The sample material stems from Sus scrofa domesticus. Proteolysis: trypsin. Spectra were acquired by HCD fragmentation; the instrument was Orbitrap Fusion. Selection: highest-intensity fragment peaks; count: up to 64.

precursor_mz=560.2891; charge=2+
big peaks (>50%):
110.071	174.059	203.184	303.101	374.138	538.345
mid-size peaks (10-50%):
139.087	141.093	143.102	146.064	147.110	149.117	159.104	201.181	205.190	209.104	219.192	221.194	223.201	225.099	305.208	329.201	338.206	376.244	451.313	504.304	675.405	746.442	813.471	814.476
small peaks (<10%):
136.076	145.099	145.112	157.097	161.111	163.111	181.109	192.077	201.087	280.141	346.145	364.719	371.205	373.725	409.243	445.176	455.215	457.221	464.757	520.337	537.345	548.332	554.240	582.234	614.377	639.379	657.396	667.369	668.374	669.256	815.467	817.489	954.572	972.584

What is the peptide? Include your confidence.
(+42.01)-MEAAHSK(+304.21)
Probability correct: 0.99

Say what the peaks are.
b2: 303.101
y2: 538.345
H immonium: 110.071
b3: 374.138
b1: 174.059
y1: 451.313
y3: 675.405
a1: 146.064
internal AH: 209.104
internal HS: 225.099
y4: 746.442
internal AH-CO: 181.109
b4: 445.176
b5: 582.234
internal EA: 201.087
y4^2+: 373.725
y4-H2O^2+: 364.719
y2-H2O: 520.337
y3-H2O: 657.396
a5: 554.240
y5: 817.489
y5^2+: 409.243
internal AAH: 280.141
y6-H2O^2+: 464.757
b6: 669.256
a3: 346.145

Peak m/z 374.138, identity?
Ion b3 is the peak at m/z 374.138: the first 3 residues (MEA), charge 1+.

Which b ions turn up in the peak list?
b1, b2, b3, b4, b5 and b6.

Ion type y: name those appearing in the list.
y1, y2, y3, y4 and y5.

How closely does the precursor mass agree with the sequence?
The calculated value is m/z 560.2921, and the resulting error is -5.4 ppm.